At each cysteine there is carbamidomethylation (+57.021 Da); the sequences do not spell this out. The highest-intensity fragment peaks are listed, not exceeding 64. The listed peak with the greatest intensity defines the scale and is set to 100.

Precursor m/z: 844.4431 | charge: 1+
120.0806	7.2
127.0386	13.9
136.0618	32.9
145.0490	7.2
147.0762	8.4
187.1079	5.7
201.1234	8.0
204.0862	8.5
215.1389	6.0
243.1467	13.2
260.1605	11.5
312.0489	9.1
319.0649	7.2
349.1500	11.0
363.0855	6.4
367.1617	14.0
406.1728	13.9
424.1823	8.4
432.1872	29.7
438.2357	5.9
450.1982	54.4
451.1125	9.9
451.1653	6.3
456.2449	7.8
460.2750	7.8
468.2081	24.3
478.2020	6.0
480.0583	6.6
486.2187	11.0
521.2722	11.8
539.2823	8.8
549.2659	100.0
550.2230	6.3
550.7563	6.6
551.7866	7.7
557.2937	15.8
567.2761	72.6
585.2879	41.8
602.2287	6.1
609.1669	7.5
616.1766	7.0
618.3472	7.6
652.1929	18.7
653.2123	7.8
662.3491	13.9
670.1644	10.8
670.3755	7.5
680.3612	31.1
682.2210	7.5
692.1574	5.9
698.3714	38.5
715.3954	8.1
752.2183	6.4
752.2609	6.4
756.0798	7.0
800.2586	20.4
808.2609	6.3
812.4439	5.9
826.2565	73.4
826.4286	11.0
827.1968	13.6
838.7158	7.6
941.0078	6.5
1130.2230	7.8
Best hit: EPGTTVLQ
ID confidence: very high, 99%
Other contenders: -
Formula: C36H61N9O14 | Calculated monoisotopic mass: 843.4338 Da | Cleavages seen: 6 of 7 | Protein match: NADH-ubiquinone oxidoreductase 75 kDa subunit, mitochondrial (NDUFS1, P28331) | Species: Homo sapiens | Order not fixed by the main ion series: G3-T4
Fragment ions:
ion	m/z
y1	147.0762
y2	260.1605
b4-H2O	367.1617
int(PGTTV)	456.2449
y4	460.2750
b5-H2O	468.2081
b5	486.2187
a6	557.2937
b6-H2O	567.2761
b6	585.2879
y6	618.3472
a7	670.3755
b7-H2O	680.3612
b7	698.3714
y7	715.3954
precursor-H2O	826.4286

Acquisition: The sample comes from Homo sapiens. Conditions of this sample: strain: A375; material: melanoma cells; extract: MHC class I immunopeptides (mild acid elution); method: Orbitrap Astral, data dependent acquisition. No digest: the peptides were measured without adding a protease. Ion dissociation was performed by HCD.